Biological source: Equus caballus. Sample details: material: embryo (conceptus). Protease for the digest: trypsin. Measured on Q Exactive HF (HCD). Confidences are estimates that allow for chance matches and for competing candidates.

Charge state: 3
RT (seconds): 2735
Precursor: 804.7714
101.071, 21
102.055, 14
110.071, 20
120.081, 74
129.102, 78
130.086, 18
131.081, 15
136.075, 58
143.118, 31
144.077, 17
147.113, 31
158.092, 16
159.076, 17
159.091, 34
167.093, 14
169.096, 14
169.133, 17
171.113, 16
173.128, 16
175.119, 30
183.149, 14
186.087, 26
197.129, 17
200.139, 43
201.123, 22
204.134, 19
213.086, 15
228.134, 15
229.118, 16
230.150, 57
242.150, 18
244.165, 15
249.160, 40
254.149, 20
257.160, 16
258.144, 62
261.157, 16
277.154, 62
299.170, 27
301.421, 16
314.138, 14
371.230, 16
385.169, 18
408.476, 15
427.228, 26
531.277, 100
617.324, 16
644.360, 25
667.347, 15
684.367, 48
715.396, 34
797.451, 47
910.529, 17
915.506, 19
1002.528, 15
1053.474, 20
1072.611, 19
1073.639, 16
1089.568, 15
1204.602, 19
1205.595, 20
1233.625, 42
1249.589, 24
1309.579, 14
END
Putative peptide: (cam)-TVLGQQILGQLDSSSLALPSEAK [0.80]; or another sequence or form [0.20]
Identified fragments:
Q immonium 101.071
E immonium 102.055
y1-H2O 129.102
y1-NH3 130.086
a1 131.081
y1 147.113
b1 159.076
y2-H2O 200.139
y2-NH3 201.123
a2 230.150
b2 258.144
internal LGQ 299.170
b3 371.230
internal PSEA 385.169
internal LGQQ 427.228
y5 531.277
y6 644.360
b6 684.367
y7 715.396
b7 797.451
b8 910.529
y9 915.506
y11 1089.568
y12 1204.602
y12 iso1 1205.595